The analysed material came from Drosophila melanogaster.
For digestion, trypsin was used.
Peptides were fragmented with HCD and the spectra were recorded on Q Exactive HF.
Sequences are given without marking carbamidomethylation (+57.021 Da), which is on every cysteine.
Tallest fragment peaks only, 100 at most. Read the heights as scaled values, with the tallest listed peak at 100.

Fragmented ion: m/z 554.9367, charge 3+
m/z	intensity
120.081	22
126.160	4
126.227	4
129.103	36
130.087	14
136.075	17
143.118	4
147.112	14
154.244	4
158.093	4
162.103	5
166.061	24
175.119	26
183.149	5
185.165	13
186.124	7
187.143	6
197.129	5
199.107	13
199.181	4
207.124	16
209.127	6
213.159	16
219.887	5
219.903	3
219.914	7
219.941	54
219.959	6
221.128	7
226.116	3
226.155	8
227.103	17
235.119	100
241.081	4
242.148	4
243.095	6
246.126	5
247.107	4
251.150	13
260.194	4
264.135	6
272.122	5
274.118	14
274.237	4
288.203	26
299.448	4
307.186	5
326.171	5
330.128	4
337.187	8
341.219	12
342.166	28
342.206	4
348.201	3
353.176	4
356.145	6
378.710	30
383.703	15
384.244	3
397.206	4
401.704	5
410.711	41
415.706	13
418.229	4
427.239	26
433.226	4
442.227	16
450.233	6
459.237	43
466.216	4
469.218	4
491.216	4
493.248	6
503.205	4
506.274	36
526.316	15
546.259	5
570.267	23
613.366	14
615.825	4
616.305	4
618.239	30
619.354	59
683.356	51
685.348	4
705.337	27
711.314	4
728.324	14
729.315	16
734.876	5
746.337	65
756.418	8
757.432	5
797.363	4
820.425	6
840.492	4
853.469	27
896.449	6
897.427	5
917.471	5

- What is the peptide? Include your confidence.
  KPEEFDPHLTFM(ox)R, probability 0.99

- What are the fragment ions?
  175.119: y_1 +R; 469.218: y_3 +FM(ox); 235.119: y_3^2; 570.267: y_4 +T; 683.356: y_5 +L; 410.711: y_6^2 +H; 917.471: y_7 +P; 459.237: y_7^2; 226.155: b_2 +KP; 746.337: b_6; 158.093: y_1-NH3; 506.274: y_4-CH4SO; 619.354: y_5-CH4SO; 756.418: y_6-CH4SO; 378.710: y_6-CH4SO^2; 401.704: y_6-H2O^2; 853.469: y_7-CH4SO; 427.239: y_7-CH4SO^2; 450.233: y_7-H2O^2; 209.127: b_2-NH3; 337.187: b_3-H2O; 728.324: b_6-H2O; 729.315: b_6-NH3; 348.201: internal PHL; 356.145: internal PEE; 618.239: internal PEEFD; 120.081: imm. F

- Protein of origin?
  Alpha-mannosidase (LManII, Q8IPB7), residues 405 to 417.

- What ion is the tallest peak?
  The peak at m/z 235.119 is assigned to y_3^2, which represents the last 3 residues (FMR), charge 2+.

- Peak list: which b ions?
  b2 and b6.